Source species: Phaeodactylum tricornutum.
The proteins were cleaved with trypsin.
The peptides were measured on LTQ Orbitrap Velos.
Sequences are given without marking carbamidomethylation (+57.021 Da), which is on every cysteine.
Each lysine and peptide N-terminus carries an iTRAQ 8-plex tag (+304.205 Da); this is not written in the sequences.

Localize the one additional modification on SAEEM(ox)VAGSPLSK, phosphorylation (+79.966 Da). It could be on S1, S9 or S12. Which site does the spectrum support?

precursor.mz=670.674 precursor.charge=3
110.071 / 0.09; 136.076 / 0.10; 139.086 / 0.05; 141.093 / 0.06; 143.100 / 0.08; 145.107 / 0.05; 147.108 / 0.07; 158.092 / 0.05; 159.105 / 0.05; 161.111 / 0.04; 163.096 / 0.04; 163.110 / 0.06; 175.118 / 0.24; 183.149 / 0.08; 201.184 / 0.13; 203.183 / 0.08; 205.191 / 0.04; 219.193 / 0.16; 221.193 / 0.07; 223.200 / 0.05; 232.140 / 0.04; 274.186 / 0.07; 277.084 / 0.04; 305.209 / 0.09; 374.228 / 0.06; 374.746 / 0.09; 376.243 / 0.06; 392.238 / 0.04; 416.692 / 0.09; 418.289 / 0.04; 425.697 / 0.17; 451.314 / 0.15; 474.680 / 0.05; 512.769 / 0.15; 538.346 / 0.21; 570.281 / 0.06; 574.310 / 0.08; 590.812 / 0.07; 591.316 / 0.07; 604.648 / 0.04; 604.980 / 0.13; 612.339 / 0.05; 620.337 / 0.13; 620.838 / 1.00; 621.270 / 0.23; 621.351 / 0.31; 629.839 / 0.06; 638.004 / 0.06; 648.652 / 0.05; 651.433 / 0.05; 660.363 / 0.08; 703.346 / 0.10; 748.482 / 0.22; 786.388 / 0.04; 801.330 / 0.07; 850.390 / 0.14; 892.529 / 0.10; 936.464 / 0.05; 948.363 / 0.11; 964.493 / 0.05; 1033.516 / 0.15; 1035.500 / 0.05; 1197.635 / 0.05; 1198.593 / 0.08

Agreement with b4 at 801.330, y6 at 892.529 and b5 at 948.363 is found for S1 but not for S9. Looking at y2 at 538.346, y4 at 748.482 and b5 at 948.363, the match is with S1, not with S12. S(ph)AEEM(ox)VAGSPLSK, modified at S1.

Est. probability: 99%
Fragment assignments:
  305.21 whole tag
  374.75 y4^2
  451.31 y1
  538.35 y2
  574.31 b3-H3PO4
  638.00 p-H3PO4^3
  651.43 y3
  703.35 b4-H3PO4
  748.48 y4
  801.33 b4
  850.39 b5-H3PO4
  892.53 y6
  948.36 b5